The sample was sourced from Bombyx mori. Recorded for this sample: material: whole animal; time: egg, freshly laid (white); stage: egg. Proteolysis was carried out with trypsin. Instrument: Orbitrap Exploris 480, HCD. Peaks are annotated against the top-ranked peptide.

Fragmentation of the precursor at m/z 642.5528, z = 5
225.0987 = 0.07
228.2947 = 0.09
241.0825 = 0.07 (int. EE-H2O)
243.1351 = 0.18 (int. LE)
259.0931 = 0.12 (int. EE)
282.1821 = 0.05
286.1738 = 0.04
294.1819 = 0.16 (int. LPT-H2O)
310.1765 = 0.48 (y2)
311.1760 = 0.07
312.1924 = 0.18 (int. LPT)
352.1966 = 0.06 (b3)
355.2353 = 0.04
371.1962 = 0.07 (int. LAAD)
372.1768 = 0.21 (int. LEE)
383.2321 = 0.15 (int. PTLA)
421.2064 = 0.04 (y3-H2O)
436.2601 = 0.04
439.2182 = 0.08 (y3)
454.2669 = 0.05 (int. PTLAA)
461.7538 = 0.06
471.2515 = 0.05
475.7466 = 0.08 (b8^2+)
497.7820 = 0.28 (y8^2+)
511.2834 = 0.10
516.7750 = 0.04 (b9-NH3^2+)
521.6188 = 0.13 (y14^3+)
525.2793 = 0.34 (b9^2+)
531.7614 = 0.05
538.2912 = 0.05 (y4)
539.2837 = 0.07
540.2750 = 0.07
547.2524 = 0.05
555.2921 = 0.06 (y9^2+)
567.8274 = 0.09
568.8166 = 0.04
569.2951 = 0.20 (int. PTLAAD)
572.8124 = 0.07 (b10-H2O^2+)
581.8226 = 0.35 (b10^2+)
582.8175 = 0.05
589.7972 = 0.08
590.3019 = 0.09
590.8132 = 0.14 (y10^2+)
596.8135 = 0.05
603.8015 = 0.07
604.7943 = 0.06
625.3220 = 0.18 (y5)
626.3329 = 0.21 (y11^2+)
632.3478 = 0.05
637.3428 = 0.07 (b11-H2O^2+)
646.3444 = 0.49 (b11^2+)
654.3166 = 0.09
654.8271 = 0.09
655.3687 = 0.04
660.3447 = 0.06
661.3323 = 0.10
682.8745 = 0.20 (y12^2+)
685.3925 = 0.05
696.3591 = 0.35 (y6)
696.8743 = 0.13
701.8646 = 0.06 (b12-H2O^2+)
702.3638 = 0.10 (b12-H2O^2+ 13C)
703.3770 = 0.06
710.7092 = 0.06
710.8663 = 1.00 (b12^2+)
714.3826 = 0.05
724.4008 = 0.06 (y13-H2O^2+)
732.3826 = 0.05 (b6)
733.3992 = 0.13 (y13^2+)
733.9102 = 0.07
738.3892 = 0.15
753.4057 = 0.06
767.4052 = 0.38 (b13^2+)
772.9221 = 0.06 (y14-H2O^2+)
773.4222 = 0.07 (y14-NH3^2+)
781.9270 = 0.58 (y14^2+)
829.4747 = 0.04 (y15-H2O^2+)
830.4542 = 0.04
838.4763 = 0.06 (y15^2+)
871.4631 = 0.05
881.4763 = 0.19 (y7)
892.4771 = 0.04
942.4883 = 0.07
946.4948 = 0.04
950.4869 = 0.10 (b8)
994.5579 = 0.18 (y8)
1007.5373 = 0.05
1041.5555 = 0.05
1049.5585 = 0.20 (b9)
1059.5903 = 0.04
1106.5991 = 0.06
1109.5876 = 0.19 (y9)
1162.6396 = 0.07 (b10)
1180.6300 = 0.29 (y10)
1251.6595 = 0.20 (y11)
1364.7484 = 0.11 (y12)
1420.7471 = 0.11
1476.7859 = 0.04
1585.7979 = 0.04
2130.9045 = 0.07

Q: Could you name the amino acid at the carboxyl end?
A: Lysine [K].

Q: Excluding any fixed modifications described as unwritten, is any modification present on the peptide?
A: Yes. On the peptide: carbamidomethylation on K22.

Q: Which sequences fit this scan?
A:
#1 LTHKHDAFVLEEILPTLAADLK(cam)ASVEYK, probability 90%

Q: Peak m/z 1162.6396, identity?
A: The peak at m/z 1162.6396 is assigned to b10, which represents the first 10 residues (LTHKHDAFVL), charge 1+.

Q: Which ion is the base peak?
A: m/z 710.8663 is b12^2+: the first 12 residues (LTHKHDAFVLEE), charge 2+.